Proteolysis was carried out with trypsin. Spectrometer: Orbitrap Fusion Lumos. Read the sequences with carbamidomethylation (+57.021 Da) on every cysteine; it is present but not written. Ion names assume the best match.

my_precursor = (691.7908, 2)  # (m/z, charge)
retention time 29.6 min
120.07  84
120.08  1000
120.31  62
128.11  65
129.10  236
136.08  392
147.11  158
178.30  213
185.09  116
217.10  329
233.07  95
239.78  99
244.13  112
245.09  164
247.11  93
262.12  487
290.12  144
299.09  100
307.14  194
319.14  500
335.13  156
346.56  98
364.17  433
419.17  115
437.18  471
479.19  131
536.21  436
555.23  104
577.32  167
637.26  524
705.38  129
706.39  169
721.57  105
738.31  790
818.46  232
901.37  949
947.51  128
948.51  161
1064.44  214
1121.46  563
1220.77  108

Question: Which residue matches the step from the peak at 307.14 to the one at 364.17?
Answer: Observed difference: 57.03. Matching residue: glycine (G). Residue mass: 57.02.

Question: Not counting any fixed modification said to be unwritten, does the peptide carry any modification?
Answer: No, nothing to report.

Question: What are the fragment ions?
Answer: {"y1": 147.11, "y2": 307.14, "y3": 364.17, "y4": 479.19, "y5": 536.21, "y6": 637.26, "y7": 738.31, "y8": 901.37, "y9": 1064.44, "y10": 1121.46, "b2": 262.12, "b3": 319.14, "y1-H2O": 129.10, "y2-NH3": 290.12, "b2-NH3": 245.09, "internal NGY": 335.13, "imm F": 120.08, "imm Y": 136.08}

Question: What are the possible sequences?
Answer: FNGYYTTGDGCK
Confidence in the match: 99%

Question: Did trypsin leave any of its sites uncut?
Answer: The peptide contains none.

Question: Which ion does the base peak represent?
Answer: The signal at m/z 120.08 corresponds to imm F, namely the immonium ion of phenylalanine.